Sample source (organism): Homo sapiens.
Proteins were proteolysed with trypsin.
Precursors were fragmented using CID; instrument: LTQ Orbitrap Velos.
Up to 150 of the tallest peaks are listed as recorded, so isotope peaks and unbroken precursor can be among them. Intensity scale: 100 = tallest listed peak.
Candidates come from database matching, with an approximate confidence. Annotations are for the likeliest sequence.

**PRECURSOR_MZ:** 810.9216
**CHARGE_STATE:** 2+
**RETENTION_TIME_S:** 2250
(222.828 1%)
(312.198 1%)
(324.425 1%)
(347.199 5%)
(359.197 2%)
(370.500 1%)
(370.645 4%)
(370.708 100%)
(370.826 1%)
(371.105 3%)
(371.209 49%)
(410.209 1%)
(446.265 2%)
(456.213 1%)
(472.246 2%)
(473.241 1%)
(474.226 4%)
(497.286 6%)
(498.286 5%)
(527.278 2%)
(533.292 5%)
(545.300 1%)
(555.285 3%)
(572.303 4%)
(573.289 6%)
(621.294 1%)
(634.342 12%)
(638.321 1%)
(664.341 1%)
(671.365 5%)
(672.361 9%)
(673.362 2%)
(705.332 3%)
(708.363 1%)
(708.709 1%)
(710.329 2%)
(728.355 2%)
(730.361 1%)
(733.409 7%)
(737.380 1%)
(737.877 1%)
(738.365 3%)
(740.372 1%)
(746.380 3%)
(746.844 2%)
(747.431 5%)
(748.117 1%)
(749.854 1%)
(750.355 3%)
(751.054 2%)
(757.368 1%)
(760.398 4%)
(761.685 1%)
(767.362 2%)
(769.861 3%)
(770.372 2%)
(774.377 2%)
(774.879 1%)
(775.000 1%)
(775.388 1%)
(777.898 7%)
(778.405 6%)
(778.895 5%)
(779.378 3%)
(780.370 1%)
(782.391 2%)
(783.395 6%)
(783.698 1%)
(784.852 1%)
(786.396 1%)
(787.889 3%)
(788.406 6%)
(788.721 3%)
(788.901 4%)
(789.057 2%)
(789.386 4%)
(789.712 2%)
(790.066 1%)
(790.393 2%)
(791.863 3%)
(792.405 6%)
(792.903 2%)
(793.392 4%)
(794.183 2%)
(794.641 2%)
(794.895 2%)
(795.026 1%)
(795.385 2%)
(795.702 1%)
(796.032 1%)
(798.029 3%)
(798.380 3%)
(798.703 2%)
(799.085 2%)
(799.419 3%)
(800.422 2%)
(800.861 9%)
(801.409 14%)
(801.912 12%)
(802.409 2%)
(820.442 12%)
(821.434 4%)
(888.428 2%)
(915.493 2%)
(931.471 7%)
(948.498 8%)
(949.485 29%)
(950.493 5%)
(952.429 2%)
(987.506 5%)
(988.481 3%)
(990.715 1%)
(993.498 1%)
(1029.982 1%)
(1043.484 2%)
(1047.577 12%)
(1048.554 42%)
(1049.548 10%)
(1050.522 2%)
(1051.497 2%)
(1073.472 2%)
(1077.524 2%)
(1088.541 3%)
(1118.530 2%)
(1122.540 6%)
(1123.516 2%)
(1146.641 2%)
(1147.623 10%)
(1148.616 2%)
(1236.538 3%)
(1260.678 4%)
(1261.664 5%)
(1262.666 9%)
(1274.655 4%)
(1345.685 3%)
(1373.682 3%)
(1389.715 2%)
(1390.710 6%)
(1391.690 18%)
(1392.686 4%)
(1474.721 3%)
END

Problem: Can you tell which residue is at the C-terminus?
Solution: K, lysine.

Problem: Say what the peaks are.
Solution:
- y3 +AEK, 347.20
- y4 +V, 446.27
- y5 +S, 533.29
- y6 +T, 634.34
- y7 +V, 733.41
- y8 +S, 820.44
- y9 +Q(deam), 949.49
- y10 +V, 1048.55
- y11 +V, 1147.62
- y12 +N(deam), 1262.67
- y13 +E, 1391.69
- y14++ +K, 760.40
- b3 +TKE, 359.20
- b4 +N(deam), 474.23
- b5 +V, 573.29
- b6 +V, 672.36
- b7 +Q(deam), 801.41
- b8 +S, 888.43
- b9 +V, 987.51
- b10 +T, 1088.54
- b12 +SV, 1274.66
- b13 +A, 1345.69
- b14 +E, 1474.72
- b14++, 737.88
- y9-H2O, 931.47
- y13-H2O, 1373.68
- b4-H2O, 456.21
- b5-H2O, 555.29
- b7-H2O, 783.40
- b13-H2O++, 664.34
- b6 isotope, 673.36
- b7 isotope, 802.41
- y9 isotope, 950.49
- y13 isotope, 1392.69

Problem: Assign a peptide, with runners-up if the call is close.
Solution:
1. TKEN(deam)VVQ(deam)SVTSVAEK | very strong, 98%

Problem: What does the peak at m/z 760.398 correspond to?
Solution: The ion observed at m/z 760.398 is y14++. It represents the last 14 residues (KENVVQSVTSVAEK), charge 2+.

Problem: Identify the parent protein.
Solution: Gamma-synuclein (SNCG, O76070), residues 44 to 58.